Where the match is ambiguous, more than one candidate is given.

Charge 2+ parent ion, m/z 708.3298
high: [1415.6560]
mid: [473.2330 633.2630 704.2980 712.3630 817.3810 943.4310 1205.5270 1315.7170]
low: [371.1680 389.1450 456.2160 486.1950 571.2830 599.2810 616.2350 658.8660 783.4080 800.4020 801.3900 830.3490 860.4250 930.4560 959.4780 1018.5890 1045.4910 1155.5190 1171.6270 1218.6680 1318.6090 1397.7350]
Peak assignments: 1415.6560 precursor; 1205.5270 y10; 817.3810 y7; 704.2980 y6; 633.2630 y5; 712.3630 b6; 473.2330 y4; 943.4310 b8; 1045.4910 y9; 599.2810 b5; 783.4080 b7; 486.1950 b4; 930.4560 y8; 571.2830 a5; 1155.5190 b10; 1318.6090 y11; 616.2350 y5-NH3; 371.1680 b3; 389.1450 internal LC[Carbamidomethyl]D
Best hit: PLC[Carbamidomethyl]DLLAC[Carbamidomethyl]PDNK (confidence 99%)
Mods: carbamidomethylation on C3 and carbamidomethylation on C8
Cleavages seen: 9 of 11
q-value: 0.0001
Taxon: Periconia digitata

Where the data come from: The sample was sourced from Periconia digitata. The sample: strain: Y3 (CNCM I-4278); material: mycelium. Protease for the digest: trypsin. The experiment used timsTOF Pro as its mass spectrometer.